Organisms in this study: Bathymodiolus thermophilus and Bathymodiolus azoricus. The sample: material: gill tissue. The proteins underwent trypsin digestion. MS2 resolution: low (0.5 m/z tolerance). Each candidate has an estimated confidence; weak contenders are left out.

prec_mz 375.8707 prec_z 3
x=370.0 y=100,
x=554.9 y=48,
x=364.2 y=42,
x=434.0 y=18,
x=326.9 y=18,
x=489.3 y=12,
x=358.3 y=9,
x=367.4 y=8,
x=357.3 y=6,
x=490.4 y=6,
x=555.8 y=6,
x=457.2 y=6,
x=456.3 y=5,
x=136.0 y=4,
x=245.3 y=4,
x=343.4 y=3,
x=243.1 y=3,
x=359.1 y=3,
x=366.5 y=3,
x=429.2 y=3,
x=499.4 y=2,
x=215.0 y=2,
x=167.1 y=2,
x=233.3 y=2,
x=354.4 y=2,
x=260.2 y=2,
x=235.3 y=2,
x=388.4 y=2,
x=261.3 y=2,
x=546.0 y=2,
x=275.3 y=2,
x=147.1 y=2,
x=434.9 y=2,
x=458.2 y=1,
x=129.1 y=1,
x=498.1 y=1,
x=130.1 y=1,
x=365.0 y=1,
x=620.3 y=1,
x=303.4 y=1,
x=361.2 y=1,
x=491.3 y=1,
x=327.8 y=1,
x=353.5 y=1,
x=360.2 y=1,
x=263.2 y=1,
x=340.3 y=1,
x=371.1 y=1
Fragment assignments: 489.3 (y4), 326.9 (y5++ +Y), 434.0 (y7++ +DV), 499.4 (y8++ +M), 243.1 (b2-NH3), 358.3 (b3-NH3), 456.3 (b4-H2O), 457.2 (b4-NH3), 136.0 (immonium Y), 359.1 (b3-NH3 M+1), 458.2 (b4-NH3 M+1)
What it could be:
1. QMDVYTIKK (prob. 0.99)
Modifications: none
Cleavages seen: 4 of 8